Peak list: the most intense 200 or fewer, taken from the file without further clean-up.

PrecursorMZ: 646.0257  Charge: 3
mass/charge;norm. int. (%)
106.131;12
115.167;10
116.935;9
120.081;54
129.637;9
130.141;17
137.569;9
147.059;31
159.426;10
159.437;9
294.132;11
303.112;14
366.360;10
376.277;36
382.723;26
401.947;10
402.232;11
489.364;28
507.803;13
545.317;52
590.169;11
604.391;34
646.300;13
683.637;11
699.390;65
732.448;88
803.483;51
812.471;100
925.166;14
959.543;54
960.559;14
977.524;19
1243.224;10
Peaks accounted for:
b6	812.471
y5	732.448
b5	699.390
F immonium	120.081
b7	959.543
b3	545.317
y6	803.483
y1	376.277
y3	604.391
y2	489.364
y7	977.524
reporter ion	130.141
int C(+71.04)AG	303.112
Candidate: (+229.16)-SEVPGIFC(+71.04)AGADLK(+229.16) [99%]
Modifications: a TMT 6/10/11-plex tag on the N-terminus, propionamide on C8 and a TMT 6/10/11-plex tag on K14 | Elemental formula: C81[13C]8H144N18[15N]2O25S | Precursor mass error: +0.6 ppm | Explained intensity: 71% | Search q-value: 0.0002 | Residues the ladder does not order: S1-V3, P4-G5, G10-A11

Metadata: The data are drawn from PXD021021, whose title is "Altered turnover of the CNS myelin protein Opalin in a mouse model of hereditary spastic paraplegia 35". The biological material was derived from Mus musculus. Recorded for this sample: material: brain myelin; mixed conditions: wild type and FA2H knockout at 6, 13 and 17 months. The digesting enzyme was trypsin. Note that the instrument was LTQ Orbitrap Velos. Peaks come from MaxQuant's processed lists, in which most multiply charged fragments are given as 1+.